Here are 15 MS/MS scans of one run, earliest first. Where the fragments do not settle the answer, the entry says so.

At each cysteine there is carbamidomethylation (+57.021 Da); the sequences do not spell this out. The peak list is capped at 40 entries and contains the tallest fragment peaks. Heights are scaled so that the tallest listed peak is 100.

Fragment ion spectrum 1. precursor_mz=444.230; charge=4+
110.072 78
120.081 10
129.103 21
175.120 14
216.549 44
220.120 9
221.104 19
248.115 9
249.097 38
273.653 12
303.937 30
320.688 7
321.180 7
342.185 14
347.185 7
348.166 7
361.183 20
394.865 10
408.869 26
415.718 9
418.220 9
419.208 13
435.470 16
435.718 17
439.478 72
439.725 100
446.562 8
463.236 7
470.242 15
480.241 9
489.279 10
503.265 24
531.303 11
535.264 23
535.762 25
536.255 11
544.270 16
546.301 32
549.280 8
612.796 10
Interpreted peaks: y1 at 175.120, y3 at 361.183, y4 at 489.279, y5 at 546.301, y5^2 at 273.653, y6^2 at 342.185, y7^2 at 415.718, y8^2 at 480.241, y9^2 at 544.270, y10^2 at 612.796, y10^3 at 408.869, y11^3 at 446.562, y12^3 at 470.242, y13^3 at 503.265, y9-H2O^2 at 535.264, b2-H2O at 248.115, b2-NH3 at 249.097, b3-H2O at 347.185, b3-NH3 at 348.166, b4-H2O at 418.220, b4-NH3 at 419.208, b5-H2O at 531.303, b8-H2O^2 at 463.236, prec-H2O^4 at 439.478, prec-NH3^4 at 439.725, Imm-H at 110.072, Imm-F at 120.081, y9-H2O^2 M+1 at 535.762
Peptide candidates: {"QHVALHQEFHGKGER picked at isotope +1": "secure"}
Modifications: none
Intensity explained: 76%
Protein's organism: Mus musculus
Residues whose order the peaks leave open: Q1-H2, G13-E14

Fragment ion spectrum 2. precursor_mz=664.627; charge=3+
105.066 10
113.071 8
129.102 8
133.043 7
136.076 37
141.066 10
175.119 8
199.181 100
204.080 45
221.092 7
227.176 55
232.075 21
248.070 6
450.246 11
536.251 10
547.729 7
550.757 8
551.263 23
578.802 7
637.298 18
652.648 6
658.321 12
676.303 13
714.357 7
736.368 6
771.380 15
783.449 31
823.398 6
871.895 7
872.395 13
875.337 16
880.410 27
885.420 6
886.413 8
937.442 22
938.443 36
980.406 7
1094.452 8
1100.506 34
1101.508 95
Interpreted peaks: y1 at 175.119, y4 at 450.246, y6 at 714.357, y7 at 771.380, y8 at 885.420, y15^2 at 880.410, b2 at 232.075, y15-NH3^2 at 871.895, a1 at 133.043, a2 at 204.080, Imm-Y at 136.076, y15-NH3^2 M+1 at 872.395
Peptide candidates: {"CAPNNKEEYNGYTGAFR picked at isotope +1": "favoured", "CAPNNKEEYN(deam)GYTGAFR": "outside chance"}

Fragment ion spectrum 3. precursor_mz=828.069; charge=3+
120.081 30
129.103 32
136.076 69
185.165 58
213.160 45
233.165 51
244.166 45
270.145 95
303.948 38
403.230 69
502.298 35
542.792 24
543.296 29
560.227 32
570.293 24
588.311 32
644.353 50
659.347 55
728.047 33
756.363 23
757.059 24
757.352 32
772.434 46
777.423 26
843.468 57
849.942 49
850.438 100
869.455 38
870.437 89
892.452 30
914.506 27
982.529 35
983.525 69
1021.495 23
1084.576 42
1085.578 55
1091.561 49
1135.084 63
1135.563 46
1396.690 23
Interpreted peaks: y4 at 403.230, y5 at 502.298, y7 at 777.423, y8 at 892.452, y9 at 1021.495, b7 at 756.363, b8 at 869.455, b9 at 982.529, y1-H2O at 129.103, Imm-F at 120.081, Imm-Y at 136.076
Peptide candidates: {"TSRPENAIIYSNN(deam)EDFQVGQAK": "outside chance", "TSRPENAIIYSN(deam)NEDFQVGQAK": "outside chance", "TSRPEN(deam)AIIYSNNEDFQVGQAK": "outside chance", "TSRPENAIIYSNNEDFQVGQAK picked at isotope +1": "outside chance"}
Protein's organism: Mus musculus

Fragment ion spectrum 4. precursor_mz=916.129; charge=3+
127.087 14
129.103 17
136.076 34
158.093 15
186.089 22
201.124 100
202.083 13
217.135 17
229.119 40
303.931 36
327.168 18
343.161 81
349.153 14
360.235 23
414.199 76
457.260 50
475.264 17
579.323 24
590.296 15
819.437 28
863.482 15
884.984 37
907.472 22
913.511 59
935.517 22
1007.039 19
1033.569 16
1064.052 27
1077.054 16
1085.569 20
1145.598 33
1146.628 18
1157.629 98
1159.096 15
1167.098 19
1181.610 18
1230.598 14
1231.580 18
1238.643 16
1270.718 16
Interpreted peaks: y3 at 360.235, y4 at 475.264, y5 at 590.296, y8 at 913.511, y8^2 at 457.260, y10 at 1157.629, y10^2 at 579.323, y11 at 1270.718, y15^2 at 884.984, y16^2 at 935.517, y19^2 at 1085.569, y20^2 at 1167.098, b2 at 229.119, b3 at 343.161, b4 at 414.199, y1-NH3 at 158.093, y19-NH3^2 at 1077.054, a2 at 201.124, int. NA at 186.089, int. NAY at 349.153, Imm-Y at 136.076
Peptide candidates: {"DINAYNGETPTEK(carb)LPFPIIDDKGR": "favoured"}

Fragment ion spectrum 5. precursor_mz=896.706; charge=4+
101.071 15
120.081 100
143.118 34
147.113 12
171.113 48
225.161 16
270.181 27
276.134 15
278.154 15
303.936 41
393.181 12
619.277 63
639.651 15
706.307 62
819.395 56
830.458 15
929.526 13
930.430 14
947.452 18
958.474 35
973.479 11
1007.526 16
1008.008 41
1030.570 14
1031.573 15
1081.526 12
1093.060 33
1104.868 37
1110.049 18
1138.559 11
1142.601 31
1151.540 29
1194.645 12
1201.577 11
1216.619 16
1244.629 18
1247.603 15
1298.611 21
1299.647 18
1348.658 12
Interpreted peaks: y1 at 147.113, y2 at 278.154, y3 at 393.181, y5 at 619.277, y6 at 706.307, y7 at 819.395, y8 at 947.452, y10 at 1151.540, y11 at 1298.611, y28^3 at 1104.868, b2 at 171.113, b3 at 270.181, b19^2 at 1093.060, b20^2 at 1142.601, b22^2 at 1244.629, y8-NH3 at 930.430, a2 at 143.118, int. FQ at 276.134, Imm-Q at 101.071, Imm-F at 120.081
Peptide candidates: {"GIVPLAQSFKENEMRENLQVFGFQLSPEDMK picked at isotope +2": "probable"}
Modifications: none
Intensity explained: 65%
Protein's organism: Mus musculus
Residues whose order the peaks leave open: G1-I2, P4-Q19, P27-E28

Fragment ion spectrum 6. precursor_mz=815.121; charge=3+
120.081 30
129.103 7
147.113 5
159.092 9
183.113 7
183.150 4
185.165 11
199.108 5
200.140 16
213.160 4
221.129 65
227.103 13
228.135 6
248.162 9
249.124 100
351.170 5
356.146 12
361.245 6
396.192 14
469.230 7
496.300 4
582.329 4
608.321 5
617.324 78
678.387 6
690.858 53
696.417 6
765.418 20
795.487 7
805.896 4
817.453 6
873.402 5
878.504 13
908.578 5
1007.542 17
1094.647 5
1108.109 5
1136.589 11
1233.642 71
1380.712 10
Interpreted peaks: y4 at 496.300, y6 at 696.417, y7 at 795.487, y9 at 1094.647, y13^2 at 817.453, y19^2 at 1108.109, b2 at 228.135, a2 at 200.140, Imm-W at 159.092
Peptide candidates: {"QVPLTAQAPQWQWLVSIHAIR picked at isotope +1": "probable"}
Modifications: none
Intensity explained: 9%
Protein's organism: Mus musculus
Residues whose order the peaks leave open: Q1-V2, P3-A8, P9-Q12, W13-L14, S16-I17, H18-R21

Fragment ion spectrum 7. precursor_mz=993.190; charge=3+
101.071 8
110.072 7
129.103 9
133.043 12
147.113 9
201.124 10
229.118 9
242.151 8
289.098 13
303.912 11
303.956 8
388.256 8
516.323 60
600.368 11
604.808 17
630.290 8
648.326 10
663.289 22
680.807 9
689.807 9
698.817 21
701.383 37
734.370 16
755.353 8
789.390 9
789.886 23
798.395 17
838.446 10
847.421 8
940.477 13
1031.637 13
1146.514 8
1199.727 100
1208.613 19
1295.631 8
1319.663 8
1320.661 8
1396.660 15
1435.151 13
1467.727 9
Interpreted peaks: y9 at 1031.637, y9^2 at 516.323, y11 at 1199.727, y11^2 at 600.368, Imm-Q at 101.071, Imm-H at 110.072, Imm-C(cam) at 133.043
Peptide candidates: {"LACCSLDGSISLCQLVPAPPTVLHVLR picked at isotope +1": "uncertain"}

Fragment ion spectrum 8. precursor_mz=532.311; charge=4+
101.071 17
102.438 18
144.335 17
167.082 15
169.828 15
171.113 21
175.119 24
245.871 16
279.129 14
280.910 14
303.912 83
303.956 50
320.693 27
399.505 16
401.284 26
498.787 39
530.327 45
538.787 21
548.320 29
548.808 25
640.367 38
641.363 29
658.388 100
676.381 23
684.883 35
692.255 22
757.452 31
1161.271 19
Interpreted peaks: y1 at 175.119, y3 at 401.284, y4 at 530.327, y5 at 658.388, y6 at 757.452, b9^2 at 498.787, b10^2 at 548.320, b13^2 at 684.883, y5-H2O at 640.367, y5-NH3 at 641.363, y5-H2O^2 at 320.693, b13-NH3^2 at 676.381, int. AV at 171.113, Imm-Q at 101.071
Peptide candidates: {"FRKDPPLAAVTTAVQELLR picked at isotope +1": "probable"}
Modifications: none
Intensity explained: 58%
Residues whose order the peaks leave open: F1-A9, T11-A13

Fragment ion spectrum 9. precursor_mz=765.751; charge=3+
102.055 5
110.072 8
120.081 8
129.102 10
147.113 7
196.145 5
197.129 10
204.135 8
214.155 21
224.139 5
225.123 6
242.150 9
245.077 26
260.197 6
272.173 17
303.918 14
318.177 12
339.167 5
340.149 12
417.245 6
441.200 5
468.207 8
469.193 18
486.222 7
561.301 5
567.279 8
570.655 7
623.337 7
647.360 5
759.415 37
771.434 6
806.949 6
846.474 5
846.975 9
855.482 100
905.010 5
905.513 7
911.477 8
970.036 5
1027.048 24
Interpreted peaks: y1 at 147.113, y2 at 204.135, y3 at 318.177, y4 at 417.245, y15^2 at 771.434, y16^2 at 806.949, y17^2 at 855.482, y18^2 at 905.010, y20^2 at 1027.048, b2 at 242.150, b4 at 486.222, y1-H2O at 129.102, y17-H2O^2 at 846.474, y17-NH3^2 at 846.975, b2-H2O at 224.139, b2-NH3 at 225.123, b3-H2O at 339.167, b3-NH3 at 340.149, b4-H2O at 468.207, b4-NH3 at 469.193, b5-H2O at 567.279, a2 at 214.155, prec-H2O^3 at 759.415, int. VP at 197.129, int. DE at 245.077, int. DEVP at 441.200, Imm-E at 102.055, y18^2 M+1 at 905.513
Peptide candidates: {"QLDEVPASIDALREVVAAVNGK picked at isotope +1": "probable"}
Modifications: none
Intensity explained: 80%
Protein's organism: Mus musculus
Residues whose order the peaks leave open: Q1-L2, D3-E4, S8-A18

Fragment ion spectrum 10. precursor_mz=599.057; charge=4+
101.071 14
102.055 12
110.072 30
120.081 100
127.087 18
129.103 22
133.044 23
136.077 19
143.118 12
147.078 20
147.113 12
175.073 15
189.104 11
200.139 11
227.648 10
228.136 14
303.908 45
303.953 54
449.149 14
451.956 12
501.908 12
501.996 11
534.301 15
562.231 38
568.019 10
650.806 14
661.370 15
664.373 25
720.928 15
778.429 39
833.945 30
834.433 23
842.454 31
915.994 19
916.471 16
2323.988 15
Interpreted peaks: y1 at 147.113, y9^2 at 534.301, y11^2 at 664.373, y12^2 at 720.928, y13^2 at 778.429, y14^2 at 842.454, y15^2 at 915.994, b2 at 175.073, b4 at 449.149, b5 at 562.231, y1-H2O at 129.103, y14-NH3^2 at 833.945, a2 at 147.078, int. KA at 200.139, int. NL at 228.136, Imm-Q at 101.071, Imm-E at 102.055, Imm-H at 110.072, Imm-F at 120.081, Imm-C(cam) at 133.044
Peptide candidates: {"SSCNLFQDIFLHLDKAVEQK picked at isotope +1": "probable"}
Modifications: only the fixed ones
Intensity explained: 62%
Protein's organism: Mus musculus
Residues whose order the peaks leave open: C3-N4, F10-L11, H12-Q19

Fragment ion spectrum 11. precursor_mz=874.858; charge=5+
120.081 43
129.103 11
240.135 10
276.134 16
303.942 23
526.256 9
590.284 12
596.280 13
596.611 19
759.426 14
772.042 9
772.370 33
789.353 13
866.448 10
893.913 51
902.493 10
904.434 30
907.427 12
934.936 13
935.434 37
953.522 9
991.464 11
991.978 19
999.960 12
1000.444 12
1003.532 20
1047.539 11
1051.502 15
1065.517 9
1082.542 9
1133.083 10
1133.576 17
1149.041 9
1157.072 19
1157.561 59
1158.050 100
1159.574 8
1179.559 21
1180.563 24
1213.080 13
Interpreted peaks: y7 at 866.448, y13^2 at 759.426, y16^2 at 902.493, y18^2 at 1003.532, y21^2 at 1133.083, b9 at 1159.574, y21^2 M+1 at 1133.576
Peptide candidates: {"LRLLYECNPVAYIIEQAGGMATTGTQPVLDVKPESIHQR picked at isotope +2": "uncertain"}

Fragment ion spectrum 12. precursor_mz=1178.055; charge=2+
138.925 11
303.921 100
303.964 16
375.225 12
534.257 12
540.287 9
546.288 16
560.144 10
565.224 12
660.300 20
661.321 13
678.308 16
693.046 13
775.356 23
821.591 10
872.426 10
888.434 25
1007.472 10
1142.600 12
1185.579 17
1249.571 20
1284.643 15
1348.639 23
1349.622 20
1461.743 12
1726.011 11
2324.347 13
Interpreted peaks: y3 at 375.225, y5 at 546.288, y6 at 661.321, y7 at 775.356, y8 at 888.434, y11 at 1249.571, y12 at 1348.639, b5 at 565.224, b6 at 678.308, b9 at 1007.472, y11-CH4SO at 1185.579, y12-CH4SO at 1284.643, b6-H2O at 660.300, int. TTW(diox)L at 534.257
Peptide candidates: {"SGTTW(diox)LSEIVDM(ox)VLNDGNVEK": "probable"}
Modifications: dioxidation on W5 and oxidation on M12
Intensity explained: 49%
Protein's organism: Mus musculus
Residues whose order the peaks leave open: S1-W5, S7-I9, D11-V13, G17-N18, V19-K21

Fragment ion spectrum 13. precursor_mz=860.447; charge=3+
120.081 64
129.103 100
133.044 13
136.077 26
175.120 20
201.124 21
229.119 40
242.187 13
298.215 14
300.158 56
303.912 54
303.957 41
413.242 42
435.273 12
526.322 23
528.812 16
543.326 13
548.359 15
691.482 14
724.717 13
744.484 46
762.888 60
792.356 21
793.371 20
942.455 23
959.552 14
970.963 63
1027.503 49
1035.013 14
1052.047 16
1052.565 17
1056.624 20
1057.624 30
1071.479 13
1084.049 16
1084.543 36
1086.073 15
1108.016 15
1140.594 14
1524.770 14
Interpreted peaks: y1 at 175.120, y5 at 543.326, y10 at 1071.479, y14 at 1524.770, y14^2 at 762.888, y17^2 at 942.455, y18^2 at 970.963, y19^2 at 1027.503, y20^2 at 1084.049, y21^2 at 1140.594, b2 at 229.119, b3 at 300.158, b4 at 413.242, b5 at 526.322, a2 at 201.124, int. LAI at 298.215, y20^2 M+1 at 1084.543
Peptide candidates: {"DLAILLGMLDPVEKDAN(-nh3)NMPVTAR": "outside chance", "DLAILLGMLDPVEKDANN(-nh3)MPVTAR": "outside chance"}

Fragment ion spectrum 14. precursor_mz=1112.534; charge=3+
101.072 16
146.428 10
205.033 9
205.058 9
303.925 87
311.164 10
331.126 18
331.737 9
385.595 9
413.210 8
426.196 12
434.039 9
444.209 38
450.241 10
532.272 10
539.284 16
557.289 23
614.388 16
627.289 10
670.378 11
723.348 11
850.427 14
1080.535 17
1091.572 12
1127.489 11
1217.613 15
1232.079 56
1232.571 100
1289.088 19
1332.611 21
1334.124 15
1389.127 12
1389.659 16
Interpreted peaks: y4 at 450.241, y8 at 850.427, y10 at 1080.535, y11 at 1217.613, y21^2 at 1232.079, y22^2 at 1289.088, y23^2 at 1332.611, y24^2 at 1389.127, b4 at 444.209, b5 at 557.289, b6 at 670.378, b4-H2O at 426.196, b5-H2O at 539.284, int. SQD at 331.126, Imm-Q at 101.072, y21^2 M+1 at 1232.571
Peptide candidates: {"ISQDLLSNPLCEQDQDFLHMVTALDTAMK picked at isotope +2": "probable"}
Modifications: only the fixed ones
Intensity explained: 61%
Protein's organism: Mus musculus
Residues whose order the peaks leave open: I1-D4, P9-L18, M20-V21, T22-D25, T26-K29

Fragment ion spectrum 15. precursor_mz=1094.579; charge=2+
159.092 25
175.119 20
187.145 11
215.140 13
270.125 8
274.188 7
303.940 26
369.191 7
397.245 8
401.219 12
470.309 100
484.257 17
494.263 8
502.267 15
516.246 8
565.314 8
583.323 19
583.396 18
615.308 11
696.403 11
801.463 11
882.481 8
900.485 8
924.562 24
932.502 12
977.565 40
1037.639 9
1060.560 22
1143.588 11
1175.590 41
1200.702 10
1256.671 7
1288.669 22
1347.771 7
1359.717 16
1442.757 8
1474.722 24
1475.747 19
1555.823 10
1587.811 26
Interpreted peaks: y1 at 175.119, y2 at 274.188, y4 at 470.309, y5 at 583.396, y6 at 801.463, y7 at 932.502, y8 at 1060.560, y9 at 1175.590, y10 at 1288.669, y11 at 1359.717, y12 at 1474.722, y13 at 1587.811, b2 at 215.140, b3 at 401.219, b4 at 502.267, b8 at 900.485, b4-H2O at 484.257, b5-H2O at 583.323, b6-H2O at 696.403, b8-H2O at 882.481, a2 at 187.145, Imm-W at 159.092
Peptide candidates: {"TLWTVLDAIDQMW(diox)LPVVR": "probable"}
Modifications: dioxidation on W13
Intensity explained: 67%
Protein's organism: Mus musculus
Residues whose order the peaks leave open: T1-L2, P15-V16

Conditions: The sample material stems from Mus musculus. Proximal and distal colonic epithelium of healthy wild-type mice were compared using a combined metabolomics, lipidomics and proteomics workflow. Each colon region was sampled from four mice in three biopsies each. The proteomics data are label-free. The digest was prepared with trypsin. Fragmentation: HCD; instrument: Q Exactive HF-X.